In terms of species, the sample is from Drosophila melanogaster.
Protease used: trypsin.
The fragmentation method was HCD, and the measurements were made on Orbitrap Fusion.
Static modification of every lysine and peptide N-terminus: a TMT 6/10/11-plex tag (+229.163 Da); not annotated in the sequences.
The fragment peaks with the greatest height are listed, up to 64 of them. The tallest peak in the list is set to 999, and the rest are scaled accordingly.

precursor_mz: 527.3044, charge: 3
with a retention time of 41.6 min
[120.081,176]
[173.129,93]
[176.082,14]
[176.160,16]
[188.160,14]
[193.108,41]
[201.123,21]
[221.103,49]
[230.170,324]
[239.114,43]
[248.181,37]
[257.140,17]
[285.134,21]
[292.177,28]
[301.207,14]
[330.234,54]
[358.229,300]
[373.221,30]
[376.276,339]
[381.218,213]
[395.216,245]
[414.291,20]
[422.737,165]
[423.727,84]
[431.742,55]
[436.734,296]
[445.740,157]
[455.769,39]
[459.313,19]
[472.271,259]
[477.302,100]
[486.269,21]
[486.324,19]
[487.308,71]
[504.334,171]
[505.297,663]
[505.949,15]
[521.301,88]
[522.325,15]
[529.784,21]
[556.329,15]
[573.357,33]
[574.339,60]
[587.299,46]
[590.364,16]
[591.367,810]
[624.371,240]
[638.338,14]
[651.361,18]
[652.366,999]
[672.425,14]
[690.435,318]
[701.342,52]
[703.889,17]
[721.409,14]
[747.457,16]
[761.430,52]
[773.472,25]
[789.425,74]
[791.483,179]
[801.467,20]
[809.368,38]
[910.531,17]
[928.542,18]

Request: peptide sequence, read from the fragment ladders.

The neutral mass is 1578.891 Da for the 3+ precursor at m/z 527.3044.

y ions read from the C-terminal end; the starting point is water plus a proton (19.018):
y1 376.276: +357.258 = K(+229.16)
y2 504.334: +128.058 = Q
y3 591.367: +87.033 = S
y4 690.435: +99.068 = V
y5 791.483: +101.048 = T
y6 928.542: +137.059 = H
What is left from the last y ion to MH+: 651.36 = an open gap

From the N-terminus, the b series, with one proton (1.007) as its origin:
b1 358.229: +357.222 = Q with the terminal +229.16
b2 505.297: +147.068 = F
b3 652.366: +147.069 = F
b4 789.425: +137.059 = H

The peptide comes out as QFFHTVSQK, calculated mass 1578.892 Da.

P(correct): 0.99
Labelled peaks: 120.081: F immonium, 173.129: internal-TV-CO, 201.123: internal-TV, 221.103: internal-HT-H2O, 230.170: whole tag, 239.114: internal-HT, 257.140: internal-FH-CO, 285.134: internal-FH, 330.234: a1, 358.229: b1, 376.276: y1, 395.216: b4++, 436.734: b5-H2O++, 445.740: b5++, 455.769: y6-H2O++, 477.302: a2, 486.269: b6-H2O++, 486.324: y2-H2O, 487.308: y2-NH3, 504.334: y2, 505.297: b2, 521.301: precursor-H2O+++, 529.784: b7-H2O++, 573.357: y3-H2O, 574.339: y3-NH3, 591.367: y3, 624.371: a3, 652.366: b3, 672.425: y4-H2O, 690.435: y4, 761.430: a4, 773.472: y5-H2O, 789.425: b4, 791.483: y5, 910.531: y6-H2O, 928.542: y6